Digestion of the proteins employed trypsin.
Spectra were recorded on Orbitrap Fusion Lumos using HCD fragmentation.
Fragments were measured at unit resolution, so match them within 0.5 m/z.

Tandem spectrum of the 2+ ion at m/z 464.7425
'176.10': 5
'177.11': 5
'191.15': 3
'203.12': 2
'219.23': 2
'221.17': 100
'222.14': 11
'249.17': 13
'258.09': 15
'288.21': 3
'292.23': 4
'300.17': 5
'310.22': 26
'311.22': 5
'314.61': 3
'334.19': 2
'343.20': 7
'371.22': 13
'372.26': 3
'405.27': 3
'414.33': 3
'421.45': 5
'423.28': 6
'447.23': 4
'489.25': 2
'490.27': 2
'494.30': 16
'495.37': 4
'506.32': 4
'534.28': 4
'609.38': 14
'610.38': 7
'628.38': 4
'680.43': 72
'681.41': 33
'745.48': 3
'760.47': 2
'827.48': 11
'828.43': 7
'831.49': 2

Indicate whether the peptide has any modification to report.
No, there is none to report.

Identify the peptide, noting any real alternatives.
* TFADALYK	99%

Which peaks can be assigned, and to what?
221.17 [a2], 249.17 [b2], 310.22 [y2], 414.33 [y7++], 423.28 [y3], 494.30 [y4], 495.37 [y4 isotope], 506.32 [b5], 609.38 [y5], 610.38 [y5 isotope], 680.43 [y6], 681.41 [y6 isotope], 827.48 [y7], 828.43 [y7 isotope]

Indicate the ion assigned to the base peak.
The peak at m/z 221.17 is the ion a2, which here means the first 2 residues (TF), charge 1+, minus CO.

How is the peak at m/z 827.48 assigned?
The m/z 827.48 peak is y7, meaning the last 7 residues (FADALYK), charge 1+.

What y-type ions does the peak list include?
y2, y3, y4, y5, y6 and y7.

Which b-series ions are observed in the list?
b2 and b5.